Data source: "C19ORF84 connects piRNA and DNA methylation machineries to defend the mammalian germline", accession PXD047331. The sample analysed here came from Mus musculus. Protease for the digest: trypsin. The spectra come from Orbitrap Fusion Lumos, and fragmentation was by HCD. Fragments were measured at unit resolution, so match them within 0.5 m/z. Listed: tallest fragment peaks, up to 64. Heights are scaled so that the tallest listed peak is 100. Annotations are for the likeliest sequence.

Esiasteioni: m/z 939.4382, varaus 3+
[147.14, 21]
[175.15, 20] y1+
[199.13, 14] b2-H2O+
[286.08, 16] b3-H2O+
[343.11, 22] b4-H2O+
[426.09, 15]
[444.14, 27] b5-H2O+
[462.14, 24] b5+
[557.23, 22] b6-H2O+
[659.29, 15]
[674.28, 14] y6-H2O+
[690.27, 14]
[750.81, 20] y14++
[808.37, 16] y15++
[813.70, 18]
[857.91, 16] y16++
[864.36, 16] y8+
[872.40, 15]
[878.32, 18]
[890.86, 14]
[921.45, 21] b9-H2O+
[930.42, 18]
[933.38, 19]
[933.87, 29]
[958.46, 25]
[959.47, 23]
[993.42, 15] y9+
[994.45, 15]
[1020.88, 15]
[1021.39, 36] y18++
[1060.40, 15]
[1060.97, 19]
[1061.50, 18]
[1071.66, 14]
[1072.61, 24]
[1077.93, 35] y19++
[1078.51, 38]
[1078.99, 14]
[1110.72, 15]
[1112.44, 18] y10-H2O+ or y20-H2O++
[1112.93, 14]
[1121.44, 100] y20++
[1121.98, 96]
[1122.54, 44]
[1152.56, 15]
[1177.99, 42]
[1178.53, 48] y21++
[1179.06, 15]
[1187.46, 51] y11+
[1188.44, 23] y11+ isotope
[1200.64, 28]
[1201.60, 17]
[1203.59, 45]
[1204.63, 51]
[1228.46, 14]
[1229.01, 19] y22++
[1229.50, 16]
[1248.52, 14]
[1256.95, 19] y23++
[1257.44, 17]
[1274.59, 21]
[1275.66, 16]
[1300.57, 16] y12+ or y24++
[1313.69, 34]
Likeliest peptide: [Acetyl]-SSSGTLSNYYVDSLIGHEGDEVFAAR 99%
PTMs: acetylation on the N-terminus
Calculated monoisotopic mass: 2815.2937 Da
Precursor mass error: -0.3 ppm
Intensity explained: 40%
Cleavages seen: 13 of 25
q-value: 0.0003
Protein: Homeobox protein Hox-D9 (Hoxd9, P28357)